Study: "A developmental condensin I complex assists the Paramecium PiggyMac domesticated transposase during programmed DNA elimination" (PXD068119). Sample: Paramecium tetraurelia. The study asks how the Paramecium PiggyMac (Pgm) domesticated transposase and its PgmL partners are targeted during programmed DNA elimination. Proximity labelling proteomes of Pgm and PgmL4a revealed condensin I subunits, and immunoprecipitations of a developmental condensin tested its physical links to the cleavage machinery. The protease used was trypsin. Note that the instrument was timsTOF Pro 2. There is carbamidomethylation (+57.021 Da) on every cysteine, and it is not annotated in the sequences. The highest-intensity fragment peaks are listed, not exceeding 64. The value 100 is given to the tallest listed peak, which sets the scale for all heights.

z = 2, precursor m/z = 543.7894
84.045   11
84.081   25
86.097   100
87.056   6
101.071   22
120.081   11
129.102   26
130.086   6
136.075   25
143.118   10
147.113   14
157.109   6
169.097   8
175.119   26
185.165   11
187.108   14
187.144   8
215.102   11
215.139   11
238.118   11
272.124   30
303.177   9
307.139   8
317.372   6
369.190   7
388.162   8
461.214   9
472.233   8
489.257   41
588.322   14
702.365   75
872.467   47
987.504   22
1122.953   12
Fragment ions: 175.119 y(1) +R, 303.177 y(2) +Q, 489.257 y(3) +W, 588.322 y(4) +V, 702.365 y(5) +N, 872.467 y(7) +GL, 987.504 y(8) +D, 215.102 b(2) +VD, 272.124 b(3) +G, 157.109 y(1)-18, 472.233 y(3)-17, 187.108 a(2), 84.045 Imm-Q-17, 86.097 Imm-L/I, 87.056 Imm-N, 101.071 Imm-Q
Suggested sequence: VDGLNVWQR (prob. 0.99)
Modifications: none
Calculated monoisotopic mass: 1085.5618 Da
Explained intensity: 67%
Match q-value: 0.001
Measured neutral mass: 1085.564 Da
Residues the ladder does not order: none